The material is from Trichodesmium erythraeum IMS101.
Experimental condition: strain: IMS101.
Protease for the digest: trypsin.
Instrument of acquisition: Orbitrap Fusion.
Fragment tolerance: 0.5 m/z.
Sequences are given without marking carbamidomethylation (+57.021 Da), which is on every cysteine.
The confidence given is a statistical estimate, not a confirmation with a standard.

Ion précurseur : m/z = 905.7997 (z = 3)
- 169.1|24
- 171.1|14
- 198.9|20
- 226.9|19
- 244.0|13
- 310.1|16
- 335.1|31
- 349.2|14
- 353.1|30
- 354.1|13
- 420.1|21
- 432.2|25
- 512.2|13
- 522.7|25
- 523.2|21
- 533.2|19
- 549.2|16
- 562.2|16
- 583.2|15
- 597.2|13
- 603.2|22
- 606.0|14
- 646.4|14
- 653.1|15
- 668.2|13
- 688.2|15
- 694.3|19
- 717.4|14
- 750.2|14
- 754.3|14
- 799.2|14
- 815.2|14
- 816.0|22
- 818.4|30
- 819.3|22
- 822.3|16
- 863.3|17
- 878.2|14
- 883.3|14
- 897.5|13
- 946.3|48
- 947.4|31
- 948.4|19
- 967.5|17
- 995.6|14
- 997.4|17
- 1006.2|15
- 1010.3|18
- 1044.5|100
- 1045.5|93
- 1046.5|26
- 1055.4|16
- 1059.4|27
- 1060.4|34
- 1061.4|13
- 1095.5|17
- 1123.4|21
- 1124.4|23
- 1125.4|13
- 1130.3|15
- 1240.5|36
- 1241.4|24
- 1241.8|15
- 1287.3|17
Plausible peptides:
* MDDKLM[+15.9949]LM[+15.9949]IPGPTPVPETALLAMAK 85%
* M[+15.9949]DDKLMLM[+15.9949]IPGPTPVPETALLAMAK 10%
The peaks do not settle the modification site.
Modified residues: oxidation on M6 and oxidation on M8
Chemical formula: C119H203N27O36S4
Monoisotopic mass: 2714.3767 Da
Source protein: Serine--glyoxylate transaminase (Tery_3167, Q10ZM9)
Residues: 1-25
Precursor neutral mass: 2714.377 Da
Order not fixed by the main ion series: M1-L5, P10-T13, P14-V15, M23-K25
Peak assignments, assuming the first: 349.2: y3; 420.1: y4; 432.2: b7^2; 522.7: y10^2; 533.2: y5; 562.2: b9^2; 603.2: b5; 646.4: y6; 717.4: y7; 750.2: b6; 818.4: y8; 863.3: b7; 947.4: y9; 948.4: y9+i; 1010.3: b8; 1044.5: y10; 1123.4: b9; 1240.5: y12; 1241.4: y12+i